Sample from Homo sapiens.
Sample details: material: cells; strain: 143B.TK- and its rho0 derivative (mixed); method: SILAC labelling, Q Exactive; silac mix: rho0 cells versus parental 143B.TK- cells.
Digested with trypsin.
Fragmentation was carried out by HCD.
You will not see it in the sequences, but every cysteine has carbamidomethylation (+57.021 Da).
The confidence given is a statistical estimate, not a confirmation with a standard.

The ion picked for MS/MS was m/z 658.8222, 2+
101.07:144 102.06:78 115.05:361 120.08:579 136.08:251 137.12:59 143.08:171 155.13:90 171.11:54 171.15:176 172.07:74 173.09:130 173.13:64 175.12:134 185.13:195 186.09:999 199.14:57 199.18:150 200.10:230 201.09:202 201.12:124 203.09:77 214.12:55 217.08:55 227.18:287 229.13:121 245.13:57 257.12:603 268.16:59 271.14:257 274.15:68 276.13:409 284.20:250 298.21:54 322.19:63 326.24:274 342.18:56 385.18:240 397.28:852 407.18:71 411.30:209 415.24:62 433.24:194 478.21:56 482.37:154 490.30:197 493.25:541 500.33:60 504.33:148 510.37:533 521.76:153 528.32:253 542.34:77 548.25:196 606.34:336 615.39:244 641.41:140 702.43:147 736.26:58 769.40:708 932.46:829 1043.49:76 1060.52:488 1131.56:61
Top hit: (carb)-AAAQYYLGNFR
Assignment confidence: 99%
Close rivals: none close
Modified residues: carbamylation on the N-terminus
Molecular formula: C60H85N17O17
Monoisotopic mass: 1315.6309 Da
Mass error: -0.8 ppm
From protein: Tetratricopeptide repeat protein 4 (TTC4, O95801)
Observed mass: 1315.630 Da
Order not fixed by the main ion series: G8-N9
Peak identities:
immonium Q: 101.07
b1: 115.05
immonium F: 120.08
immonium Y: 136.08
int(AA): 143.08
int(LG): 171.11
int(GN): 172.07
y1: 175.12
b2: 186.09
int(AQ): 200.10
a3: 229.13
b3: 257.12
int(AAQ): 271.14
y2: 322.19
b4: 385.18
y4: 493.25
b5: 548.25
y5: 606.34
y6: 769.40
y7: 932.46
y8-NH3: 1043.49
y8: 1060.52
y9: 1131.56